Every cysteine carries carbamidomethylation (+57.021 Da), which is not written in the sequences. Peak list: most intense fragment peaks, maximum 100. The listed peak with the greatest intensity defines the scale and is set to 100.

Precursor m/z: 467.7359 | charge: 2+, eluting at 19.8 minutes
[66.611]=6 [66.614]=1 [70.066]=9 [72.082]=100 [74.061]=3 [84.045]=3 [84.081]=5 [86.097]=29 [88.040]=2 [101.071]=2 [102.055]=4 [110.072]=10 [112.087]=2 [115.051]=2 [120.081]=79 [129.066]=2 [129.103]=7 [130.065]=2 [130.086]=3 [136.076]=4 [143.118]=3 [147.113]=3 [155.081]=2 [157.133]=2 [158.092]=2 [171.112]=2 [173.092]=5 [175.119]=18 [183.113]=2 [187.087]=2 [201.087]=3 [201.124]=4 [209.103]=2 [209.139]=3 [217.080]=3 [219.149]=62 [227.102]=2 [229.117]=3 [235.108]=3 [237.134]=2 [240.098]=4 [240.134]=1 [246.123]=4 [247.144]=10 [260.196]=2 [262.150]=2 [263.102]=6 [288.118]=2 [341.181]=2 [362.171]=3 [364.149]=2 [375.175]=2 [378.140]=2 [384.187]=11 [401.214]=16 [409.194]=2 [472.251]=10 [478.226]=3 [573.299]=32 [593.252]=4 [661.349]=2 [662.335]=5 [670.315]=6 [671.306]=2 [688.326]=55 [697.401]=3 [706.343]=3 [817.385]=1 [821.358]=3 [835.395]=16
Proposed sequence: VFDTAPER
Match confidence: very strong, 99%
Modified residues: none
Formula: C41H63N11O14
Calculated monoisotopic mass: 933.4556 Da
Precursor error: +1.8 ppm
Bonds covered: 6 of 7
Order not shown by the fragments: P6-E7
Fragment matches: {"175.119": "y1+", "401.214": "y3+", "472.251": "y4+", "573.299": "y5+", "688.326": "y6+", "835.395": "y7+", "247.144": "b2+", "362.171": "b3+", "158.092": "y1-NH3+", "384.187": "y3-NH3+", "670.315": "y6-H2O+", "817.385": "y7-H2O+", "409.194": "y7-H2O++", "219.149": "a2+", "155.081": "TA-H2O internal", "173.092": "TA internal", "217.080": "DT internal", "227.102": "PE internal", "235.108": "FD-CO internal", "263.102": "FD internal", "288.118": "DTA internal", "364.149": "FDT internal", "70.066": "immonium P", "72.082": "immonium V", "74.061": "immonium T", "84.045": "immonium E-H2O", "88.040": "immonium D", "102.055": "immonium E", "112.087": "immonium R-NH3", "120.081": "immonium F"}

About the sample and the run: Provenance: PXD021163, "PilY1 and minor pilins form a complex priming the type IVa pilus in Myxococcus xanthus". Derived from Myxococcus xanthus DK 1622. Conditions of this sample: strain: DK1622 derivative. The proteins had been digested by trypsin. The experiment used Q Exactive as its mass spectrometer.